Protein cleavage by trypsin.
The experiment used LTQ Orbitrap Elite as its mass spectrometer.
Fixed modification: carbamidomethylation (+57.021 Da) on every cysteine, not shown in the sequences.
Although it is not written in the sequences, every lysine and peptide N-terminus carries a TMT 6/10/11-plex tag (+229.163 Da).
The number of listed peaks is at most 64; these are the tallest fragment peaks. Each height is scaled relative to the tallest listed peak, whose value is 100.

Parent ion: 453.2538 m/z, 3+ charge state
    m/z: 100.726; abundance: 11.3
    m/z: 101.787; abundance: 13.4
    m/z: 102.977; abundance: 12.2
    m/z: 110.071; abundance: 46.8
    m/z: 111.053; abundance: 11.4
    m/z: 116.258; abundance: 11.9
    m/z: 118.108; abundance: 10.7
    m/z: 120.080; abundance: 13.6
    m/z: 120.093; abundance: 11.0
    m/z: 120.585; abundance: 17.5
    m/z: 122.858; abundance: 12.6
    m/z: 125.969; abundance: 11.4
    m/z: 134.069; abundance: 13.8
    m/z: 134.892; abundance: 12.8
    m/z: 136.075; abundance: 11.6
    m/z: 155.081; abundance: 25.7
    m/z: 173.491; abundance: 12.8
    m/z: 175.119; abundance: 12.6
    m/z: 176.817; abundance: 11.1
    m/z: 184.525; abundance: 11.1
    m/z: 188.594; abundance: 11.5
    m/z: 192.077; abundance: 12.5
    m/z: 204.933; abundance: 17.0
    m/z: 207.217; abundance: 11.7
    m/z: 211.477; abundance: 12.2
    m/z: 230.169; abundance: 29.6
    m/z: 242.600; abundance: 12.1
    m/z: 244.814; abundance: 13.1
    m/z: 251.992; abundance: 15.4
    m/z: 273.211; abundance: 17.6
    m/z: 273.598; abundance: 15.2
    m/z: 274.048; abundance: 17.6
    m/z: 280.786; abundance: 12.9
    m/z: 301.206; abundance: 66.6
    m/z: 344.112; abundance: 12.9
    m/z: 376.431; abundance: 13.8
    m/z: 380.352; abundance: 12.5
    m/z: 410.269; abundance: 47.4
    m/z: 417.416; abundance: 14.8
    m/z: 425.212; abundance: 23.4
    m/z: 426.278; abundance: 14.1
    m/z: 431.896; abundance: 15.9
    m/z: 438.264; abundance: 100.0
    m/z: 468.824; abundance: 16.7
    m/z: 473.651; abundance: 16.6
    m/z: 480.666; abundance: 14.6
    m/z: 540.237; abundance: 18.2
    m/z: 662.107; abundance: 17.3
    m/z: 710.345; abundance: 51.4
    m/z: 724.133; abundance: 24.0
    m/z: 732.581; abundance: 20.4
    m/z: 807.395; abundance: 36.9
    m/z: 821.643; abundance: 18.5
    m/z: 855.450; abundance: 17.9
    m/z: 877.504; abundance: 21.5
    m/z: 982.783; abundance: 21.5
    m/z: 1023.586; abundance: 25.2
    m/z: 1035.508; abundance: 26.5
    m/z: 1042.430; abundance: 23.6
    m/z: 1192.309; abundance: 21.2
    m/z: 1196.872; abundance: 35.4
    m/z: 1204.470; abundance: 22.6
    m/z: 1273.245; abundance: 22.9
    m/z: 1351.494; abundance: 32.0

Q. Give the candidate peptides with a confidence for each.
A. AHIPGLDYSR
Estimated confidence: very strong, 99%

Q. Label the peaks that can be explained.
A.
m/z 175.119: y1
m/z 425.212: y3
m/z 540.237: y4
m/z 710.345: y6
m/z 807.395: y7
m/z 301.206: b1
m/z 438.264: b2
m/z 273.211: a1
m/z 410.269: a2
m/z 110.071: Imm-H
m/z 136.075: Imm-Y
m/z 230.169: tag ion